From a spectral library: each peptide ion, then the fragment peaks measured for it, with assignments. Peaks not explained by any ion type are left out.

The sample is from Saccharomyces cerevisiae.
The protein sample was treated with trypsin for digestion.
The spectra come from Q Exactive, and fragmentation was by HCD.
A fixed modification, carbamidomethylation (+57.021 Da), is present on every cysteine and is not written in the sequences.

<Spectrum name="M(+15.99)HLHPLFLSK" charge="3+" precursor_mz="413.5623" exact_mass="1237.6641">
<mz>86.097 110.072 120.081 129.103 130.087 147.113 221.104 234.145 285.102 347.230 352.721 358.215 392.229 398.187 446.728 494.298 507.251 535.241 607.382 704.436</mz>
<RelativeIntensity>100 27 60 63 29 38 14 31 17 12 69 11 30 25 13 42 12 22 21 27</RelativeIntensity>
<ann>"L/I immonium" "H immonium" "F immonium" "y1-H2O" "y1-NH3" "y1" "b2-CH4SO" "y2" "b2" "y3" "y6++" "int(PLF)" "parent-CH4SO+++" "b3" "b7++" "y4" "a4" "b4" "y5" "y6"</ann>
</Spectrum>
Certainty: near certain